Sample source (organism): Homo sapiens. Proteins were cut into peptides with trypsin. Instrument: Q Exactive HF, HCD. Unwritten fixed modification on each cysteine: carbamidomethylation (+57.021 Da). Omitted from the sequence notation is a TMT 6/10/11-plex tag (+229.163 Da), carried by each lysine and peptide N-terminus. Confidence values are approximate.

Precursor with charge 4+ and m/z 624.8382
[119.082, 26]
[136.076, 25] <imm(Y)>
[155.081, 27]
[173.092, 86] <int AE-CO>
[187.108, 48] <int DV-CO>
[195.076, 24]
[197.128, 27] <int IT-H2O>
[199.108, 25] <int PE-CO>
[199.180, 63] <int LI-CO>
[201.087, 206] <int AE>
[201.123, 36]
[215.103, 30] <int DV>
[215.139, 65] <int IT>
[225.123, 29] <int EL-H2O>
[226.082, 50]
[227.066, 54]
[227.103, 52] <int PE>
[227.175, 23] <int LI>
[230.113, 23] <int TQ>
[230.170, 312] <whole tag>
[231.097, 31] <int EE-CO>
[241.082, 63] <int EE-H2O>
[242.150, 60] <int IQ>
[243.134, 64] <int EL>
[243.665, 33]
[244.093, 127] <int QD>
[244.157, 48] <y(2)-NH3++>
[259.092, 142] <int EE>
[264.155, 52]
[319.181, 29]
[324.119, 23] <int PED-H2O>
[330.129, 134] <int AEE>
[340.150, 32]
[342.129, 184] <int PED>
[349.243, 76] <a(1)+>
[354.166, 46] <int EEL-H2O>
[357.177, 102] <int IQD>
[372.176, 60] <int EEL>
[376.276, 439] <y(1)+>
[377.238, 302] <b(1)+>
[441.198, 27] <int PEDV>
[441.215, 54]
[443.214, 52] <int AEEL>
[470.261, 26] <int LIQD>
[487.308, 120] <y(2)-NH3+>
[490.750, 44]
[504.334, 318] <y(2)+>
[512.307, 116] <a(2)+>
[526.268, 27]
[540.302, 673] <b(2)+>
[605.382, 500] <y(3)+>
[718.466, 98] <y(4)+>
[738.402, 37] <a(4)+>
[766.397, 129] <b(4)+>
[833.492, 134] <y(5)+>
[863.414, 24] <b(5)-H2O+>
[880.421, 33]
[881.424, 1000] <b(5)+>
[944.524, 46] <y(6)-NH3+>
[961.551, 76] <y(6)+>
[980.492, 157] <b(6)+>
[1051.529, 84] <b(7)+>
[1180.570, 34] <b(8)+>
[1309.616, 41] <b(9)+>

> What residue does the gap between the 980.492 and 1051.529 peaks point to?
Observed 71.037, residue mass 71.037, matched to alanine (A).

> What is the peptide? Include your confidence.
FYPEDVAEELIQDITQK
Match confidence: 99%

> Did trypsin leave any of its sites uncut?
No missed cleavages.

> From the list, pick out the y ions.
y1, y2, y3, y4, y5 and y6.

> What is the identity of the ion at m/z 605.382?
What appears at m/z 605.382 is y(3)+, namely the last 3 residues (TQK), charge 1+.

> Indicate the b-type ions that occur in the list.
b1, b2, b4, b5, b6, b7, b8 and b9.